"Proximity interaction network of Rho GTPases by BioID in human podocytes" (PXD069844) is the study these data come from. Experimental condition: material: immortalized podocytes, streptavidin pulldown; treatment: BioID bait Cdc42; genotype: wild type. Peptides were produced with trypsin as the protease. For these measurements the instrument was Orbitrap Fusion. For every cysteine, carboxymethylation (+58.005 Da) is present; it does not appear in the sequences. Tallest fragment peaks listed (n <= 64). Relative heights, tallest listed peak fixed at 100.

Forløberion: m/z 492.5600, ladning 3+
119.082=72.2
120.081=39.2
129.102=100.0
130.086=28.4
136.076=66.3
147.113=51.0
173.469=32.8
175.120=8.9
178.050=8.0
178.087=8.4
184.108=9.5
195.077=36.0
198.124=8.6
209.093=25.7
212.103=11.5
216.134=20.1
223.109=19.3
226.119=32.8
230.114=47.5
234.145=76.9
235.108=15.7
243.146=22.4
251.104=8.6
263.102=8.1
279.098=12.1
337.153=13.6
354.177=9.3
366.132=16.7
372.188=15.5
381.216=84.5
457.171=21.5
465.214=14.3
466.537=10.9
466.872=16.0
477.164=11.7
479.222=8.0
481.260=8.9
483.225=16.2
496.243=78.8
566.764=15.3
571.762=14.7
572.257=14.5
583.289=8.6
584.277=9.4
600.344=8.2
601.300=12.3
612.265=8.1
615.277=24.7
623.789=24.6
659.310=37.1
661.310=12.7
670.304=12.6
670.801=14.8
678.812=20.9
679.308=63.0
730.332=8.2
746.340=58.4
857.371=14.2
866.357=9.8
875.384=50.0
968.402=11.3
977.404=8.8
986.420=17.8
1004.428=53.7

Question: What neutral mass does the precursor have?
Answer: First m/z − 1.00728, then × 3: 1474.658 Da.

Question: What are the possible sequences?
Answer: {"TQNKEESYDFSK": "high"}

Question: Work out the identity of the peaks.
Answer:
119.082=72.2 [?]
120.081=39.2 [immonium F]
129.102=100.0 [y1-H2O]
130.086=28.4 [y1-NH3]
136.076=66.3 [immonium Y]
147.113=51.0 [y1]
173.469=32.8 [?]
175.120=8.9 [?]
178.050=8.0 [?]
178.087=8.4 [?]
184.108=9.5 [?]
195.077=36.0 [?]
198.124=8.6 [?]
209.093=25.7 [?]
212.103=11.5 [b2-H2O]
216.134=20.1 [y2-H2O]
223.109=19.3 [SY-CO internal]
226.119=32.8 [?]
230.114=47.5 [b2]
234.145=76.9 [y2]
235.108=15.7 [FS internal]
243.146=22.4 [NK internal]
251.104=8.6 [SY internal]
263.102=8.1 [DF internal]
279.098=12.1 [YD internal]
337.153=13.6 [?]
354.177=9.3 [NKE-H2O internal]
366.132=16.7 [SYD internal]
372.188=15.5 [NKE internal]
381.216=84.5 [y3]
457.171=21.5 [?]
465.214=14.3 [?]
466.537=10.9 [?]
466.872=16.0 [?]
477.164=11.7 [?]
479.222=8.0 [y4-NH3]
481.260=8.9 [?]
483.225=16.2 [?]
496.243=78.8 [y4]
566.764=15.3 [y9++]
571.762=14.7 [?]
572.257=14.5 [?]
583.289=8.6 [b5-H2O]
584.277=9.4 [b5-NH3]
600.344=8.2 [?]
601.300=12.3 [b5]
612.265=8.1 [?]
615.277=24.7 [y10-NH3++]
623.789=24.6 [y10++]
659.310=37.1 [y5]
661.310=12.7 [?]
670.304=12.6 [?]
670.801=14.8 [?]
678.812=20.9 [y11-H2O++]
679.308=63.0 [y11-NH3++]
730.332=8.2 [b6]
746.340=58.4 [y6]
857.371=14.2 [y7-H2O]
866.357=9.8 [?]
875.384=50.0 [y7]
968.402=11.3 [?]
977.404=8.8 [?]
986.420=17.8 [y8-H2O]
1004.428=53.7 [y8]

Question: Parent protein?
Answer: Tight junction protein 2 (TJP2, Q9UDY2), residues 1000 to 1011.